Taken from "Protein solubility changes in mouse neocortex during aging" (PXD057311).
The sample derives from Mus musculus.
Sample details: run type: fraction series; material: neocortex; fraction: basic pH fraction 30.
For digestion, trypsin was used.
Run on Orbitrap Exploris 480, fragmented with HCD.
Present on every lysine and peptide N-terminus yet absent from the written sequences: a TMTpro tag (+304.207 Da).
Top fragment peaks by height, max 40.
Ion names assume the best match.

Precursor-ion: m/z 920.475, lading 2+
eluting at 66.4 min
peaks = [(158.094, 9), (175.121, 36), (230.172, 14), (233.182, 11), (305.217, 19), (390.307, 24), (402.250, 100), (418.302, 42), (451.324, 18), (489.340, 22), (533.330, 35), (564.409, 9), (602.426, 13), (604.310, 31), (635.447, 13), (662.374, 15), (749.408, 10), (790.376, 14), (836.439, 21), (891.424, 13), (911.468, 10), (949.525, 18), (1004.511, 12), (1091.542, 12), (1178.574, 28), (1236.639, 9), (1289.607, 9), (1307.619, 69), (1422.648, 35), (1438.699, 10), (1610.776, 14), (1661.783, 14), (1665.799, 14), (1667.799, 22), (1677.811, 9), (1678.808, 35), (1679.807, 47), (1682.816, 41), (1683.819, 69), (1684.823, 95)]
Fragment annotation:
* 158.094 = y_1-NH3
* 175.121 = y_1
* 305.217 = whole tag
* 390.307 = a_1
* 402.250 = y_3
* 418.302 = b_1
* 533.330 = b_2
* 604.310 = y_5
* 662.374 = b_3
* 749.408 = b_4
* 790.376 = y_7
* 836.439 = b_5
* 891.424 = y_8
* 911.468 = p-H2O^2+
* 949.525 = b_6
* 1004.511 = y_9
* 1091.542 = y_10
* 1178.574 = y_11
* 1236.639 = b_9
* 1289.607 = y_12-H2O
* 1307.619 = y_12
* 1422.648 = y_13
* 1438.699 = b_11
Leading candidate: IDESSLTGESDQVR
Confidence: 99%
Cleavages seen: 10 of 13; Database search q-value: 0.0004; From protein: Plasma membrane calcium-transporting ATPase 2 (Atp2b2, Q9R0K7); Protein positions: 236-249; Neutral mass: 1838.935 Da; Order taken from the database: G8-E9, S10-D11, Q12-V13